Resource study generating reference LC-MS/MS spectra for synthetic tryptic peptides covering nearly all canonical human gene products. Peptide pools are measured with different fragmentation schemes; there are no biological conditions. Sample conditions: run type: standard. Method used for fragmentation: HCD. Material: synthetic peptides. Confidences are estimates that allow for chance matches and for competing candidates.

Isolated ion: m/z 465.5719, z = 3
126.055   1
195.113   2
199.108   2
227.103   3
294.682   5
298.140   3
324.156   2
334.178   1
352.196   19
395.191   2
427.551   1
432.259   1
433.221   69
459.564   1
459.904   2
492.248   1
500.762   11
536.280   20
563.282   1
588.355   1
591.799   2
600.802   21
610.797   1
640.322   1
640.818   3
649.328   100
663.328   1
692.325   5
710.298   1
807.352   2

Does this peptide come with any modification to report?
None to report.

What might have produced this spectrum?
PPEAPAEDRSLGR
Confidence: secure
Could also be: none found

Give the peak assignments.
ion	m/z
y12++	649.328
y12+++	433.221
y11++	600.802
y10++	536.280
y6++	352.196
y9++	500.762
y5++	294.682
b7	692.325
int. PE	227.103
y12-NH3++	640.818
int. PEA	298.140
b4	395.191
y11-H2O++	591.799
int. PE-CO	199.108
b2	195.113
b8	807.352
b3	324.156
parent-H2O+++	459.564
y4	432.259
y5	588.355
b12++	610.797
b5	492.248
b6	563.282
y12-H2O++	640.322